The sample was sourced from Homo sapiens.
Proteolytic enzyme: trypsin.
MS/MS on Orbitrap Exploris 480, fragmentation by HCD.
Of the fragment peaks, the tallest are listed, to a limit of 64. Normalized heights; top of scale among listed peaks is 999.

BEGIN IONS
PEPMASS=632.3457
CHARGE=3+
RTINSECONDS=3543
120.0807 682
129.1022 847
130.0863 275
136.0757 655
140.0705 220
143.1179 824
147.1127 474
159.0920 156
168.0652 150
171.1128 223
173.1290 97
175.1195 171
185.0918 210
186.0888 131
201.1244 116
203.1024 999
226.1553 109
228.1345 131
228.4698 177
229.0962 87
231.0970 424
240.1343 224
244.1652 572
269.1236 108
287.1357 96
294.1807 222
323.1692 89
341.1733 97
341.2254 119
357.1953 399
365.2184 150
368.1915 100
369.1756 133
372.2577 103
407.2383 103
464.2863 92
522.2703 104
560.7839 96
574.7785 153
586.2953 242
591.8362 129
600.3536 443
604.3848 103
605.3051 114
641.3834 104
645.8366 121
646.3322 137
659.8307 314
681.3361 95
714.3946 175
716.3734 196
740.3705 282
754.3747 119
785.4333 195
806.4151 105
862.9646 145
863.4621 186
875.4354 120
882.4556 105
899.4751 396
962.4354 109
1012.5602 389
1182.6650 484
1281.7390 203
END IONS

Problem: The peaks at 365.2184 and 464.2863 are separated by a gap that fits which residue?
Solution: The residue matching the gap of 99.0679 is valine (V), residue mass 99.0684.

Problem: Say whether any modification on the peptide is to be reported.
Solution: None.

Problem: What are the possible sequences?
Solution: GILYRTHSDQFLVAFK
Probability correct: 99%
Runners-up: none close

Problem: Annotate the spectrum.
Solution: 120.08 is imm. F | 129.10 is y1-18 | 130.09 is y1-17 | 136.08 is imm. Y | 143.12 is a2 | 147.11 is y1 | 171.11 is b2 | 294.18 is y2 | 365.22 is y3 | 464.29 is y4 | 522.27 is b9^2+ | 586.30 is b10^2+ | 659.83 is b11^2+ | 716.37 is b12^2+ | 806.42 is y13^2+ | 862.96 is y14^2+ | 863.46 is y14^2+ isotope

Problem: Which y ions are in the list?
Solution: y1, y2, y3, y4, y13 and y14.

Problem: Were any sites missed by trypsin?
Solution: The sequence shows 1: after R5.

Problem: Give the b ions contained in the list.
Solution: b2, b9, b10, b11 and b12.

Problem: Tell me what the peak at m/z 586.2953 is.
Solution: The m/z 586.2953 peak is b10^2+, meaning the first 10 residues (GILYRTHSDQ), charge 2+.